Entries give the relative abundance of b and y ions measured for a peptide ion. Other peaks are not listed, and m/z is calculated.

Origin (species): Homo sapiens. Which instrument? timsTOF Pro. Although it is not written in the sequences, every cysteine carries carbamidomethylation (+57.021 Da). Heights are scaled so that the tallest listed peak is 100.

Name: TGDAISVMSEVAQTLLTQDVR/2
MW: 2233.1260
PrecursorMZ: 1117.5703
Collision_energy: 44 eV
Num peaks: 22
274.103 100 b3
274.187 85 y2
345.140 48 b4
389.214 44 y3
458.225 54 b5
517.273 47 y4
545.257 47 b6
618.321 59 y5
644.325 54 b7
731.405 54 y6
775.365 52 b8
844.489 85 y7
862.398 63 b9
945.536 58 y8
991.440 7 b10
1073.595 70 y9
1090.509 32 b11
1144.632 12 y10
1161.546 43 b12
1243.700 15 y11
1459.775 38 y13
1590.816 36 y14

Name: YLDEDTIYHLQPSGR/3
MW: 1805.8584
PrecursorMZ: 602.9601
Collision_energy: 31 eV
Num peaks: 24
232.140 32 y2
277.155 29 b2
392.182 23 b3
397.717 51 y7++
416.225 80 y4
479.249 24 y8++
521.224 26 b4
535.791 25 y9++
544.284 31 y5
586.315 50 y10++
632.298 9 b10++
636.251 7 b5
643.828 12 y11++
657.368 59 y6
708.349 65 y12++
737.299 20 b6
765.863 52 y13++
794.427 88 y7
822.405 100 y14++
850.383 24 b7
957.490 32 y8
1070.574 37 y9
1171.622 23 y10
1286.649 10 y11

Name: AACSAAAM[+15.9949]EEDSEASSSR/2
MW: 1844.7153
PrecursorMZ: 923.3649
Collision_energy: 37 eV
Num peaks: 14
349.183 38 y3
390.144 28 b4
436.215 93 y4
461.181 34 b5
532.218 29 b6
603.255 27 b7
636.295 45 y6
723.327 14 y7
750.291 45 b8
838.354 39 y8
879.333 37 b9
1096.439 100 y10
1385.549 29 y13
1543.618 24 y15

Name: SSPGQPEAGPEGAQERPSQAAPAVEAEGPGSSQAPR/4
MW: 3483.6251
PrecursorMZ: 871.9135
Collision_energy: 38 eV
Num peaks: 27
272.172 16 y2
400.206 100 y8++
428.717 38 y9++
457.204 16 b5
471.267 44 y4
493.239 28 y10++
528.757 40 y11++
558.299 15 y5
645.331 20 y6
702.353 35 y7
726.857 23 y15++
754.337 35 b8
762.376 36 y16++
799.406 49 y8
811.358 18 b9
856.427 41 y9
881.903 37 b18++
981.451 3 b20++
985.470 74 y10
1016.970 36 b21++
1056.507 51 y11
1065.496 37 b22++
1101.015 18 b23++
1150.549 23 b24++
1196.086 35 y24++
1215.070 31 b25++
1343.621 30 b28++

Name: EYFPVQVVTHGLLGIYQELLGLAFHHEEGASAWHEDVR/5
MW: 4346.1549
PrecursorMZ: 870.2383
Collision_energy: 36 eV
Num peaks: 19
274.187 88 y2
293.113 75 b2
421.201 73 y6++
440.182 59 b3
518.257 70 y4
655.316 55 y5
685.859 55 b12++
761.837 42 y13++
764.361 64 b6
827.454 64 b15++
830.367 72 y14++
841.395 18 y6
903.901 74 y15++
939.419 28 y16++
995.961 100 y17++
999.464 6 y8
1024.472 50 y18++
1070.501 47 y9
1256.565 41 y11

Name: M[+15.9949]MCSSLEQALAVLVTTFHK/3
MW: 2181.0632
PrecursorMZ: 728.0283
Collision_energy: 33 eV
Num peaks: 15
431.240 57 y3
532.288 51 y4
564.842 45 y10++
613.178 43 b5
633.336 63 y5
726.262 35 b6
732.404 47 y6
845.488 100 y7
855.305 29 b7
872.486 45 y16++
944.556 72 y8
952.501 61 y17++
1015.594 40 y9
1054.400 29 b9
1128.678 75 y10

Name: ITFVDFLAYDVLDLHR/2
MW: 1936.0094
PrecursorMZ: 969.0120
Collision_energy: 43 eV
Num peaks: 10
425.262 70 y3
461.276 77 b4
723.371 21 b6
752.441 63 y6
836.455 100 b7
867.468 93 y7
1030.532 33 y8
1101.569 91 y9
1214.653 40 y10
1361.721 46 y11